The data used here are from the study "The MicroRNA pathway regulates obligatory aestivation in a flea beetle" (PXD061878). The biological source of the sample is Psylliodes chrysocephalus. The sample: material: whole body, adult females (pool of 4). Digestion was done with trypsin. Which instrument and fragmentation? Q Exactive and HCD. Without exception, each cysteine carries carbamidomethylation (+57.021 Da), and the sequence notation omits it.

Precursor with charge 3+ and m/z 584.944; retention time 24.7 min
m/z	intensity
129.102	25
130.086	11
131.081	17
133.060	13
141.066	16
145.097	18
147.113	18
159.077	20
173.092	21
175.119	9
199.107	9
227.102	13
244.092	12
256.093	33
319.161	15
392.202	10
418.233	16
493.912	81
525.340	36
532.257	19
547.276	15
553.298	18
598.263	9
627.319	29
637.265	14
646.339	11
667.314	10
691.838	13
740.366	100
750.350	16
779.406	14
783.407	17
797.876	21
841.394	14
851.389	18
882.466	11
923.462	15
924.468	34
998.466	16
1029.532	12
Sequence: ASDPESHFVHVEVGDK (99%)
PTMs: none | Calculated monoisotopic mass: 1751.8115 Da | Cleavages seen: 13 of 15 | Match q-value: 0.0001 | From protein: Thioredoxin domain-containing protein 17 (PSYICH_LOCUS2595, A0A9P0CLM7) | Species: Psylliodes chrysocephalus | Measured neutral mass: 1751.810 Da | Stretches of unproven order: S6-H7, G14-D15
What each peak is: [(147.11, "y(1)+"), (319.16, "y(3)+"), (418.23, "y(4)+"), (547.28, "y(5)+"), (646.34, "y(6)+"), (783.41, "y(7)+"), (392.20, "y(7)++"), (882.47, "y(8)+"), (1029.53, "y(9)+"), (627.32, "y(11)++"), (691.84, "y(12)++"), (740.37, "y(13)++"), (493.91, "y(13)+++"), (797.88, "y(14)++"), (532.26, "y(14)+++"), (841.39, "y(15)++"), (159.08, "b(2)+"), (129.10, "y(1)-H2O+"), (130.09, "y(1)-NH3+"), (141.07, "b(2)-H2O+"), (256.09, "b(3)-H2O+"), (131.08, "a(2)+"), (199.11, "internal PE-CO"), (227.10, "internal PE"), (598.26, "internal PESHF")]